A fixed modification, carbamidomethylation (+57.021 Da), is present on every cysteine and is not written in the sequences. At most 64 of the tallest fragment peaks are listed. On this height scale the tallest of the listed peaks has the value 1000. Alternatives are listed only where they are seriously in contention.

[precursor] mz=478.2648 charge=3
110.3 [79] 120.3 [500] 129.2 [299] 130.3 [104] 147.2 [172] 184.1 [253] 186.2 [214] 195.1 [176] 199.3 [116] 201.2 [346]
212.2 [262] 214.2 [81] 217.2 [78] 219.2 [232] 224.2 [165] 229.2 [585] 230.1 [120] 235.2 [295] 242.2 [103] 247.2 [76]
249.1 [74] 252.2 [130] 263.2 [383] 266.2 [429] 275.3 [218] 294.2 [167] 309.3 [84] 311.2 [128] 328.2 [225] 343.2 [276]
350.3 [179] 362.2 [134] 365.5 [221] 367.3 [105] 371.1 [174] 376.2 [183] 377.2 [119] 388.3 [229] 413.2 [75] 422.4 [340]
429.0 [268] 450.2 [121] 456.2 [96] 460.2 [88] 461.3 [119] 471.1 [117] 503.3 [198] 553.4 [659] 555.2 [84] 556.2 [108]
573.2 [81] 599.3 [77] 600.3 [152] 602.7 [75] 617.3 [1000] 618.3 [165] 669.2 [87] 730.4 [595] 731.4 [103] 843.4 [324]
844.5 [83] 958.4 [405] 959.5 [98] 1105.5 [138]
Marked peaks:
147.2: y1
275.3: y2
388.3: y3
503.3: y4
252.2: y4^2
617.3: y5
309.3: y5^2
730.4: y6
843.4: y7
422.4: y7^2
958.4: y8
1105.5: y9
553.4: y9^2
602.7: y10^2
229.2: b2
328.2: b3
371.1: y3-NH3
599.3: y5-H2O
600.3: y5-NH3
413.2: y7-H2O^2
311.2: b3-NH3
573.2: b5-NH3
343.2: b6-H2O^2
201.2: a2
120.3: imm. F
618.3: y5 isotope
731.4: y6 isotope
844.5: y7 isotope
959.5: y8 isotope
First choice: NNVFDLINDLKK (0.99)
PTMs: none | Molecular formula: C64H105N17O20 | Bond coverage: 10 of 11 | Precursor neutral mass: 1431.773 Da

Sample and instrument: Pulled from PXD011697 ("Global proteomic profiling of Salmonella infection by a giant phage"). Biological source: Salmonella phage SPN3US. Experimental condition: material: cells; medium: M9CA medium with glucose. The proteins were cleaved with trypsin. The instrument used was Orbitrap Fusion Lumos. MS2 resolution: low (0.5 m/z tolerance).